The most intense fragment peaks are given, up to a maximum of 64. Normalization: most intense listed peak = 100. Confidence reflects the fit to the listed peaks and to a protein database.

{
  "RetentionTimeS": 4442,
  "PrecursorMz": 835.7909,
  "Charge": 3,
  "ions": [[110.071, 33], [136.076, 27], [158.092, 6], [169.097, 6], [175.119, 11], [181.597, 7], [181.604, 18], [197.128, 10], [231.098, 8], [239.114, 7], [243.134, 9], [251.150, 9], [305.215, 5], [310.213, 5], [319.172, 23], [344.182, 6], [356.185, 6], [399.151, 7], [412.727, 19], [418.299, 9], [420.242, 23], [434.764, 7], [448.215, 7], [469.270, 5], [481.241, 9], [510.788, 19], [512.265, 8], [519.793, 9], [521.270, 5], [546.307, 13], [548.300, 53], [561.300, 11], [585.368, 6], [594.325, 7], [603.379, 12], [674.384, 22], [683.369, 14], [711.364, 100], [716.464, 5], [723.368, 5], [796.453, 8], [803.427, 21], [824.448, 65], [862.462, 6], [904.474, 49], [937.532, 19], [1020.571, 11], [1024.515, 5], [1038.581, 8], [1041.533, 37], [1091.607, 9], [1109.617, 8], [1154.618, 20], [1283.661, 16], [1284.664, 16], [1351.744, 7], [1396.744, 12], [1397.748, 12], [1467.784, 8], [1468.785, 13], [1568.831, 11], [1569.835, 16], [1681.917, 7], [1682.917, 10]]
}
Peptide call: [+304.2071]-DQYLLTALELHTELLESGR 99%
Modifications: a TMTpro tag on the N-terminus; Precursor mass error: +2.5 ppm; Share of listed intensity explained: 81%; Bond coverage: 17 of 18; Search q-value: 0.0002; Protein match: RAB11-binding protein RELCH (Relch, Q148V7); Protein positions: 104-122; Taxon: Mus musculus; Measured neutral mass: 2504.351 Da; Residues the ladder does not order: S17-G18
Peak labels:
110.071: Imm-H
136.076: Imm-Y
158.092: y1-NH3
175.119: y1
231.098: internal TE
239.114: internal HT
243.134: internal LE
251.150: internal LH
305.215: cleaved tag
319.172: y3
344.182: internal TEL
420.242: b1
448.215: y4
481.241: internal ELHT
512.265: y9-H2O^2
521.270: y9^2
548.300: b2
561.300: y5
674.384: y6
683.369: a3
711.364: b3
796.453: a4
803.427: y7
824.448: b4
904.474: y8
937.532: b5
1020.571: b6-H2O
1024.515: y9-NH3
1038.581: b6
1041.533: y9
1091.607: b7-H2O
1109.617: b7
1154.618: y10
1283.661: y11
1284.664: y11 iso1
1351.744: b9
1396.744: y12
1397.748: y12 iso1
1467.784: y13
1468.785: y13 iso1
1568.831: y14
1569.835: y14 iso1
1681.917: y15
1682.917: y15 iso1

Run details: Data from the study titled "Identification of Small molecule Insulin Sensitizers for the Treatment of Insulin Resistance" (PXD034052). Source species: Mus musculus. Recorded for this sample: multiplex: pooled TMTpro-16plex channels of mixed experimental conditions. Protein cleavage by trypsin. The measurements used Orbitrap Eclipse as the mass spectrometer and HCD for fragmentation.